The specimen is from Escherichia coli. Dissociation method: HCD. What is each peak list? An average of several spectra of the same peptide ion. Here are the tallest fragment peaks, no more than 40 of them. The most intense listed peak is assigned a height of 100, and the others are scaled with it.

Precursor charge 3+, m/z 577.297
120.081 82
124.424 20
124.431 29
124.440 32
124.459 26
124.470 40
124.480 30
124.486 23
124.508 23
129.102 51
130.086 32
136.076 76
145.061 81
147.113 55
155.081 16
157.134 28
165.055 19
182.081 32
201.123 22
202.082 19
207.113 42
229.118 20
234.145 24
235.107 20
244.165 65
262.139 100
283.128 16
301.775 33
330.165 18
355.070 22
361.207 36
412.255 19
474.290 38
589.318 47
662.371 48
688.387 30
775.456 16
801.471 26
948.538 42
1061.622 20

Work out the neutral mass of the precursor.
By the relation M = (m/z − 1.00728) × 3, M is 1728.869 Da.

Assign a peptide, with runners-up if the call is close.
SGGTDNHLFLVDLVDK, 99%

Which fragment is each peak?
262.14 is y2 | 120.08 is immonium F | 145.06 is b2 | 147.11 is y1 | 129.10 is y1-H2O | 589.32 is y5 | 948.54 is y8 | 474.29 is y4 | 361.21 is y3 | 130.09 is y1-NH3 | 688.39 is y6 | 801.47 is y7 | 201.12 is int DL-CO | 1061.62 is y9 | 229.12 is int DL | 202.08 is b3

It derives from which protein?
Serine hydroxymethyltransferase (glyA, P0A825), residues 311 to 326.

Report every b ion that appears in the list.
b2 and b3.